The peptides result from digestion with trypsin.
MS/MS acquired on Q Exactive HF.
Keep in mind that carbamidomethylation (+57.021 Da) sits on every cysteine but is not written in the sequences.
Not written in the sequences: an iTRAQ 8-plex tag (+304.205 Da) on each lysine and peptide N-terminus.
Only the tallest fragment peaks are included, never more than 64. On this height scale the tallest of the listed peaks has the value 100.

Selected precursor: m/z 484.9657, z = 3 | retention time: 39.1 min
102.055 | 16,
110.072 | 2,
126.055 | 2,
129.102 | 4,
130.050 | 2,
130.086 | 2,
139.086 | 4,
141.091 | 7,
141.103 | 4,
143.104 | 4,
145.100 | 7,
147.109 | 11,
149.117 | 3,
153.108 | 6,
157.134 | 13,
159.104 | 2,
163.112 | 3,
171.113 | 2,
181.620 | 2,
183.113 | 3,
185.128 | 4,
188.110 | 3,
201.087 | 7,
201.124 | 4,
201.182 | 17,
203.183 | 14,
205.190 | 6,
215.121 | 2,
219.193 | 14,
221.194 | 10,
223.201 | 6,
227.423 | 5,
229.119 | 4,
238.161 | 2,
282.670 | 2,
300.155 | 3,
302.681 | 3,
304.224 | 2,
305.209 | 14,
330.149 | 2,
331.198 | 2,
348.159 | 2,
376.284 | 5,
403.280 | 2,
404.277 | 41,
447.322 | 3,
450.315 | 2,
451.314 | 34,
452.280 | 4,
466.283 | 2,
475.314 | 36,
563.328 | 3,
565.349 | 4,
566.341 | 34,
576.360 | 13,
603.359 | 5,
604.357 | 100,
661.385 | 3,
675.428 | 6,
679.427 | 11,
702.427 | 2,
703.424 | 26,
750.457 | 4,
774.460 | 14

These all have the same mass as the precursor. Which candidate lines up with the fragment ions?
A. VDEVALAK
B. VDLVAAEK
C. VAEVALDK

The answer is VAEVALDK, option C. For the b and y ions, the match counts are 3 for A, 2 for B and 9 for C.

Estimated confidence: 99%
Labelled peaks: 604.36 -> b3, 404.28 -> b1, 475.31 -> b2, 451.31 -> y1, 566.34 -> y2, 703.42 -> b4, 102.06 -> E immonium, 305.21 -> intact tag, 774.46 -> b5, 157.13 -> internal AL-CO, 576.36 -> a3, 679.43 -> y3, 201.09 -> internal AE, 675.43 -> a4, 376.28 -> a1, 750.46 -> y4, 185.13 -> internal AL, 447.32 -> a2, 300.16 -> internal AEV, 171.11 -> internal VA